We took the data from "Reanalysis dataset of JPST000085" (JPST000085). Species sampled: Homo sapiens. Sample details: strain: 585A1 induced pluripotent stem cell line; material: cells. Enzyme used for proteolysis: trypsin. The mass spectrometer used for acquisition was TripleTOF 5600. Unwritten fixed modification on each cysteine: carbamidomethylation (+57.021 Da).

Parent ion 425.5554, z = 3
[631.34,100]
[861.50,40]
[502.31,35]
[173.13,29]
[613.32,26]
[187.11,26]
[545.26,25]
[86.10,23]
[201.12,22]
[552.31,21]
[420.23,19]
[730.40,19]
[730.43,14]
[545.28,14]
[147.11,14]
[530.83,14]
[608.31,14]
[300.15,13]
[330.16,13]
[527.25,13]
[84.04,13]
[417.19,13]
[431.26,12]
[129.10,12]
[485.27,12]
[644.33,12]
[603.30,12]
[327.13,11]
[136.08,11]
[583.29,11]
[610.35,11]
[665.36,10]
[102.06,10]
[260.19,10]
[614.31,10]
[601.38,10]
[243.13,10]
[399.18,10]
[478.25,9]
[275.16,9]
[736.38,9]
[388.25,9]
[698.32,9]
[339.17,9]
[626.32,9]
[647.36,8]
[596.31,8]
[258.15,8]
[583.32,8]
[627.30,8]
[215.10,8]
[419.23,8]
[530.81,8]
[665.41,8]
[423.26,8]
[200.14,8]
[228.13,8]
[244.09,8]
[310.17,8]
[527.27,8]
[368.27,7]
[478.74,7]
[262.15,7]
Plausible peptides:
* SLESQVENLQK (99%)
Mods: none
Precursor error: -5.5 ppm
Bond coverage: 8 of 10
Fragment annotation:
[631.34,100] y5
[861.50,40] ?
[502.31,35] y4
[173.13,29] a2
[613.32,26] y5-H2O
[187.11,26] ?
[545.26,25] b5
[86.10,23] imm L/I
[201.12,22] b2
[552.31,21] ?
[420.23,19] ?
[730.40,19] y6
[730.43,14] ?
[545.28,14] ?
[147.11,14] y1
[530.83,14] ?
[608.31,14] ?
[300.15,13] ?
[330.16,13] b3
[527.25,13] b5-H2O
[84.04,13] ?
[417.19,13] b4
[431.26,12] ?
[129.10,12] y1-H2O
[485.27,12] y4-NH3
[644.33,12] b6
[603.30,12] ?
[327.13,11] ?
[136.08,11] ?
[583.29,11] ?
[610.35,11] ?
[665.36,10] ?
[102.06,10] imm E
[260.19,10] ?
[614.31,10] y5-NH3
[601.38,10] ?
[243.13,10] LE internal
[399.18,10] b4-H2O
[478.25,9] ?
[275.16,9] ?
[736.38,9] ?
[388.25,9] y3
[698.32,9] ?
[339.17,9] ?
[626.32,9] b6-H2O
[647.36,8] ?
[596.31,8] ?
[258.15,8] ?
[583.32,8] ?
[627.30,8] b6-NH3
[215.10,8] ?
[419.23,8] ?
[530.81,8] ?
[665.41,8] ?
[423.26,8] ?
[200.14,8] ?
[228.13,8] QV internal
[244.09,8] ?
[310.17,8] ?
[527.27,8] ?
[368.27,7] ?
[478.74,7] ?
[262.15,7] ?